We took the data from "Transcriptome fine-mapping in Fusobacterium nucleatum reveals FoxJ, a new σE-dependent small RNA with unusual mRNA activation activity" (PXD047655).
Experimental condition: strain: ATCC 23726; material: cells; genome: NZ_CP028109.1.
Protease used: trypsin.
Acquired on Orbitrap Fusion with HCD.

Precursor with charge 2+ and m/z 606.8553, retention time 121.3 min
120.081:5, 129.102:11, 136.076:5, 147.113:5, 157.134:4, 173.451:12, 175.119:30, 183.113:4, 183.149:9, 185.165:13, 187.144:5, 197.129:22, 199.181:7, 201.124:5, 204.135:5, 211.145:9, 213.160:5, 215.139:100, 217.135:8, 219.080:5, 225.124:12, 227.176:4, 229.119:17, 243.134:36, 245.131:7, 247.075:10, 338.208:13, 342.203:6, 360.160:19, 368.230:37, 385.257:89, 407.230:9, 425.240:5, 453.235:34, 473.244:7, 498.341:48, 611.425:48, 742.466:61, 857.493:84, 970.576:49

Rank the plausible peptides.
ELLDMLIPIR
Assignment confidence: very high

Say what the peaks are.
y1 = 175.119 | int. IP-CO = 183.149 | int. LL-CO = 199.181 | int. LD-CO = 201.124 | int. IP = 211.145 | a2 = 215.139 | int. ML-CO = 217.135 | int. DM-CO = 219.080 | b2-H2O = 225.124 | int. LL = 227.176 | int. LD = 229.119 | b2 = 243.134 | int. ML = 245.131 | int. DM = 247.075 | b3-H2O = 338.208 | int. LLD = 342.203 | int. LDM = 360.160 | y3-NH3 = 368.230 | y3 = 385.257 | b4-H2O = 453.235 | int. LLDM = 473.244 | y4 = 498.341 | y5 = 611.425 | y6 = 742.466 | y7 = 857.493 | y8 = 970.576

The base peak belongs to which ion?
m/z 215.139 is a2: the first 2 residues (EL), charge 1+, minus CO.

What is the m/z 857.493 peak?
Peak m/z 857.493 -> y7: the last 7 residues (DMLIPIR), charge 1+.